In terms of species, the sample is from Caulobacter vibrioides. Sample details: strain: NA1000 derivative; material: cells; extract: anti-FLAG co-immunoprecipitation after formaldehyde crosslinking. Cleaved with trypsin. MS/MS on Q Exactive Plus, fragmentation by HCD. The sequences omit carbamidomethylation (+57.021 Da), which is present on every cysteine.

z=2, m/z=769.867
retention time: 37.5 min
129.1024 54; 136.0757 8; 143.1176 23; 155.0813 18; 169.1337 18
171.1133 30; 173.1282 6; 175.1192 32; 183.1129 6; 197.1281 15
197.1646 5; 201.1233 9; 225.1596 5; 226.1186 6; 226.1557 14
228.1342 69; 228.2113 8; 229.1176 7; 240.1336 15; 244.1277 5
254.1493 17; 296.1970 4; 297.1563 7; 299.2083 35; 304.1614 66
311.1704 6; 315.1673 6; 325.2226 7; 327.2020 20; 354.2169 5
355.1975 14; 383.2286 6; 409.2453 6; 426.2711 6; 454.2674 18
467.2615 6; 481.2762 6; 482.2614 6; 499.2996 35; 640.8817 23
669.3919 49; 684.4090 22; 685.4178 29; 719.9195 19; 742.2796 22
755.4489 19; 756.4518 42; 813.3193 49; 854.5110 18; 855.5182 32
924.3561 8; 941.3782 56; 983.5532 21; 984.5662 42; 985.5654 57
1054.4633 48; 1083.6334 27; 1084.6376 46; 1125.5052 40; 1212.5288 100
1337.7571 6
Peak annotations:
* 175.1192 = y1
* 304.1614 = y2
* 742.2796 = y5
* 813.3193 = y6
* 941.3782 = y7
* 1054.4633 = y8
* 1125.5052 = y9
* 1212.5288 = y10
* 171.1133 = b2
* 228.1342 = b3
* 327.2020 = b4
* 924.3561 = y7-NH3
* 467.2615 = b6-H2O
* 143.1176 = a2
* 299.2083 = a4
* 226.1186 = internal GVS-H2O
* 244.1277 = internal GVS
* 315.1673 = internal GVSA
* 136.0757 = Y immonium
Sequence: GLGVSALQACYDER (secure)
Modifications: only the fixed ones
Monoisotopic mass: 1537.7195 Da
Bonds covered: 10 of 13
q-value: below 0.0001
From protein: Phosphoserine phosphatase (CCNA_02182, A0A0H3C974)
Position in protein: 134-147
Organism: Caulobacter vibrioides